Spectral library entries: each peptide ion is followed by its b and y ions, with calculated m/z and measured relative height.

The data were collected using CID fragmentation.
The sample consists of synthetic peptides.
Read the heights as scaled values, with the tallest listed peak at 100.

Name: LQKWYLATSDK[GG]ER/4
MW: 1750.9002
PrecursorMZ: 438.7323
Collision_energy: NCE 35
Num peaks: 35
175.119 5 y1
185.626 2 b3++
242.150 7 b2
273.653 13 y3++
278.666 2 b4++
283.807 1 y6+++
304.162 15 y2
307.486 1 y7+++
331.167 4 y4++
345.181 2 y8+++
360.197 7 b5++
370.245 2 b3
374.683 10 y5++
399.535 3 y9+++
416.739 12 b6++
425.207 100 y6++
452.258 6 b7++
460.725 22 y7++
461.561 10 y10+++
483.589 5 b11+++
502.782 6 b8++
504.260 27 y11+++
517.267 14 y8++
526.603 2 b12+++
546.946 85 y12+++
556.324 3 b4
598.799 2 y9++
603.811 11 b10++
661.326 6 y4
691.839 3 y10++
719.388 4 b5
748.358 6 y5
832.472 2 b6
849.406 2 y6
903.509 1 b7

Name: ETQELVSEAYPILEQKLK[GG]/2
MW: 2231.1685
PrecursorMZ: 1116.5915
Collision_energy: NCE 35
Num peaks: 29
374.240 4 y2
488.199 2 b4
502.335 7 y3
601.283 5 b5
630.393 7 y4
700.351 7 b6
759.436 14 y5
787.383 2 b7
872.520 26 y6
916.426 4 b8
937.517 2 y15++
985.604 4 y7
986.517 2 b17++
987.463 15 b9
1001.546 3 y16++
1052.070 3 y17++
1082.657 100 y8
1150.526 13 b10
1245.720 36 y9
1247.579 5 b11
1316.757 20 y10
1360.663 3 b12
1445.800 8 y11
1473.747 2 b13
1532.832 36 y12
1602.790 2 b14
1631.900 11 y13
1744.984 2 y14
1972.027 6 b17

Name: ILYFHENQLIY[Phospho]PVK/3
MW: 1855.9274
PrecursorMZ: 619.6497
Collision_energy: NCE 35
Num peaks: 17
227.175 6 b2
343.234 1 y3
350.177 2 y5++
406.720 3 y6++
523.259 12 b8++
579.801 13 b9++
586.264 8 y4
592.292 2 y9++
636.343 1 b10++
660.821 3 y10++
699.348 18 y5
734.355 6 y11++
812.432 6 y6
815.887 100 y12++
872.429 10 y13++
1045.510 5 b8
1158.594 1 b9

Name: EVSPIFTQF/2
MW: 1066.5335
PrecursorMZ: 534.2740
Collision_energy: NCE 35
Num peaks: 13
166.086 21 y1
229.118 75 b2
294.145 14 y2
316.150 8 b3
395.193 100 y3
526.287 73 b5
542.261 32 y4
655.345 19 y5
673.356 92 b6
752.398 24 y6
774.403 16 b7
839.430 81 y7
902.462 54 b8

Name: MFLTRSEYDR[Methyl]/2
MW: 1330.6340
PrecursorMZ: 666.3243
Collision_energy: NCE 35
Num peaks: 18
189.135 8 y1
279.116 9 b2
304.162 2 y2
392.200 4 b3
420.204 2 y6++
467.225 22 y3
470.728 3 y7++
493.248 2 b4
527.270 5 y8++
572.261 1 b9++
596.267 4 y4
600.804 5 y9++
649.349 20 b5
683.299 23 y5
736.381 3 b6
865.424 32 b7
1028.487 5 b8
1143.514 100 b9

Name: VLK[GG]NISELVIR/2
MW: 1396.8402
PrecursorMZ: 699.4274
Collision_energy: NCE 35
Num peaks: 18
288.203 14 y2
387.271 14 y3
455.298 35 b3
500.355 16 y4
569.341 5 b4
593.351 100 y9++
629.398 11 y5
649.893 22 y10++
682.425 24 b5
716.430 59 y6
769.457 3 b6
829.514 25 y7
898.499 8 b7
943.557 68 y8
1011.583 9 b8
1110.652 12 b9
1185.695 8 y9
1223.736 10 b10

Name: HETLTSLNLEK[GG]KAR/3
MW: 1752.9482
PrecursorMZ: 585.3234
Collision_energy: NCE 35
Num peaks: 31
175.119 2 y1
246.156 8 y2
267.109 17 b2
308.698 7 y4++
335.164 1 b6++
368.156 3 b3
373.219 2 y5++
374.251 8 y3
429.761 7 y6++
448.727 2 b8++
481.241 3 b4
486.783 10 y7++
505.269 4 b9++
543.325 8 y8++
569.791 9 b10++
616.389 12 y4
637.365 15 y10++
669.320 6 b6
690.859 3 b11++
693.907 9 y11++
744.431 100 y12++
745.432 20 y5
782.404 7 b7
790.426 8 b13++
808.952 65 y13++
858.516 6 y6
896.447 6 b8
972.559 5 y7
1009.531 1 b9
1085.643 1 y8
1138.574 3 b10

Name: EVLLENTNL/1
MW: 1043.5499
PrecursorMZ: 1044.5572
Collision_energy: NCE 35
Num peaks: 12
342.202 5 b3
347.193 2 y3
455.286 13 b4
461.235 16 y4
584.329 43 b5
590.278 27 y5
698.372 30 b6
703.362 52 y6
799.420 100 b7
816.446 62 y7
913.463 79 b8
915.515 2 y8

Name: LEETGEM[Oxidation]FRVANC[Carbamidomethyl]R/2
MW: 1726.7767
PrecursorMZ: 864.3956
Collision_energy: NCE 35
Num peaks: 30
243.134 2 b2
335.150 5 y2
372.177 1 b3
449.193 10 y3
461.737 2 y7++
473.224 2 b4
520.230 23 y4
530.246 4 b5
535.255 27 y8++
599.776 2 y9++
604.784 4 b10++
619.298 24 y5
628.287 5 y10++
640.303 1 b11++
659.288 7 b6
678.811 81 y11++
697.324 2 b12++
743.332 100 y12++
775.399 10 y6
777.340 7 b13++
806.324 8 b7
807.854 5 y13++
922.468 4 y7
953.392 1 b8
1069.503 2 y8
1109.493 11 b9
1208.562 6 b10
1279.599 12 b11
1393.642 4 b12
1553.672 4 b13

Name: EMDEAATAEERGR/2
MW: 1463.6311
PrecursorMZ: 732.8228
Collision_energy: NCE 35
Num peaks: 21
232.140 4 y2
359.186 2 y6++
388.242 11 y3
445.228 4 y8++
480.746 31 y9++
517.284 16 y4
545.268 100 y10++
576.197 1 b5
602.781 8 y11++
646.327 3 y5
647.234 3 b6
668.302 23 y12++
717.364 4 y6
818.411 4 y7
819.319 3 b8
889.449 3 y8
948.362 2 b9
960.486 1 y9
1077.404 1 b10
1233.505 2 b11
1290.527 2 b12

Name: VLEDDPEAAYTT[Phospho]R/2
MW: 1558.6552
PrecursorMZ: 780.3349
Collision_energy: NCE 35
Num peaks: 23
342.202 13 b3
356.133 3 y2
457.181 24 y3
494.710 4 y8++
552.224 2 y9++
572.256 41 b5
609.737 2 y10++
620.244 55 y4
669.309 2 b6
674.259 22 y11++
691.281 39 y5
730.801 49 y12++
762.318 54 y6
798.352 7 b7
869.389 24 b8
891.361 7 y7
940.426 25 b9
988.414 100 y8
1103.489 37 b10
1204.537 2 b11
1218.467 25 y10
1347.510 15 y11
1385.551 1 b12